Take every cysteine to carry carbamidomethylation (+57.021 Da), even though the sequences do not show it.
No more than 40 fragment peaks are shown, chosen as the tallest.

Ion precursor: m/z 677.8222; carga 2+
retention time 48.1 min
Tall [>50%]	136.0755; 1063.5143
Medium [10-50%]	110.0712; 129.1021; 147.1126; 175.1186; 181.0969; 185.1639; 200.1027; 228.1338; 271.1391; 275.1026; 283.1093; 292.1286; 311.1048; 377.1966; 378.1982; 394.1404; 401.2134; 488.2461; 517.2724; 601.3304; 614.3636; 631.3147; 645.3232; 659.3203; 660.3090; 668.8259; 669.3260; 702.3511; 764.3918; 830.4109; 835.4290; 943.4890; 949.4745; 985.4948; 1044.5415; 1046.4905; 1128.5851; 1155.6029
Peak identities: 136.08 (imm(Y)), 175.12 (y1), 275.10 (b2-NH3), 292.13 (b2), 401.21 (y3), 488.25 (y4), 601.33 (y5), 764.39 (y6), 835.43 (y7), 949.47 (y8), 1046.49 (y9-NH3), 1063.51 (y9)
Match: YQNNAYLSPER
Confidence: 99%
Could also be: -
Mods: none; Calculated mass: 1353.6313 Da; Intensity explained: 45%; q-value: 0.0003; Source protein: OmpH family outer membrane protein (DWZ32_17935, A0A3E4INR7); Position in protein: 98-108; Protein's organism: Bacteroides intestinalis; Neutral mass: 1353.630 Da; Residues the ladder does not order: Y1-Q2, P9-E10

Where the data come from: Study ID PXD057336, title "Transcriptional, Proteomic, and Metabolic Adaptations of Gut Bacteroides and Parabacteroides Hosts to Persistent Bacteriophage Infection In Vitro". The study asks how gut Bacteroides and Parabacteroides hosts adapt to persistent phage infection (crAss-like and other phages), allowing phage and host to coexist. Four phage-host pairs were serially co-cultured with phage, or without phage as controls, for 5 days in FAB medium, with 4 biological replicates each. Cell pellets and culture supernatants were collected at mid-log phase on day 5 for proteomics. Proteins were digested with trypsin. Peptides were fragmented with HCD and the spectra were recorded on Orbitrap Exploris 480.